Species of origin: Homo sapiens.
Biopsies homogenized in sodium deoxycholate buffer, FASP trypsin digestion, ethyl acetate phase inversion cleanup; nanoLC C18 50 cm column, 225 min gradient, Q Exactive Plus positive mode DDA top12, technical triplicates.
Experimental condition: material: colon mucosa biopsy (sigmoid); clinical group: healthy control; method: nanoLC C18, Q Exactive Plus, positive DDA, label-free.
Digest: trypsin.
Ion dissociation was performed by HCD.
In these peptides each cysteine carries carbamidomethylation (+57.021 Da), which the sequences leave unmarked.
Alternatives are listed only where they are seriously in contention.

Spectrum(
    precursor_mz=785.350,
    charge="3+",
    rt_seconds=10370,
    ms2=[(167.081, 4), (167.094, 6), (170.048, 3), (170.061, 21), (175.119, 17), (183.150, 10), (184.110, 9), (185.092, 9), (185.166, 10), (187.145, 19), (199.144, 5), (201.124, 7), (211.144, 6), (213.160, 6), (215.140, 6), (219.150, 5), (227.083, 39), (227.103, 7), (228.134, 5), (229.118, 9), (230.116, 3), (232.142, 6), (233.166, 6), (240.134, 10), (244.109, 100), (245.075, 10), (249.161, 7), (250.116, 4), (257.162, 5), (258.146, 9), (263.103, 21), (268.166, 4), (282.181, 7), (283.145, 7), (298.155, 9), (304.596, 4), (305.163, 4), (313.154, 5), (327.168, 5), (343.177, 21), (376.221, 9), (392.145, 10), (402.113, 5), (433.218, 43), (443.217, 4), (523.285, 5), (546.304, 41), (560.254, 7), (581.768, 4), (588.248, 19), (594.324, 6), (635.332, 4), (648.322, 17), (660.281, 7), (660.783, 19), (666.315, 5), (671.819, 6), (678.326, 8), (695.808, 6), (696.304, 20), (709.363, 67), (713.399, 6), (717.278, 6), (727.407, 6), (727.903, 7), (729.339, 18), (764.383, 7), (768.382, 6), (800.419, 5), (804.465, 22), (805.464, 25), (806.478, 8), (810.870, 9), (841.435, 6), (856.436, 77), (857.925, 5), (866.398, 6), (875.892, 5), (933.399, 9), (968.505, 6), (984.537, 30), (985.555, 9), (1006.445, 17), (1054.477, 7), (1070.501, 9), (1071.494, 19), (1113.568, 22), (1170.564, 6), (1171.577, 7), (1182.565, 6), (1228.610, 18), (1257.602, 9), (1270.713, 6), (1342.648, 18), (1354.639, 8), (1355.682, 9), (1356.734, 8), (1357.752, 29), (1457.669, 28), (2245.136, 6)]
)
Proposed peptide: WGVFDEYN[Deamidated]NDEKFYLSNGR 0.98
PTMs: deamidation on N8
Chemical formula: C107H144N26O35
Bond coverage: 14 of 18
Protein: Calcium-activated chloride channel regulator 1 (CLCA1, A8K7I4)
Protein's organism: Homo sapiens
Precursor neutral mass: 2353.028 Da
Ion assignments:
175.119	y1
201.124	LS internal
232.142	y2
240.134	EK-H2O internal
244.109	b2
245.075	DE internal
258.146	EK internal
263.103	FD internal
343.177	b3
392.145	FDE internal
433.218	y4
546.304	y5
671.819	y11²⁺
709.363	y6
729.339	y12²⁺
810.870	y13²⁺
856.436	y7
866.398	y14-H2O²⁺
984.537	y8
1006.445	y16²⁺
1113.568	y9
1228.610	y10
1342.648	y11
1457.669	y12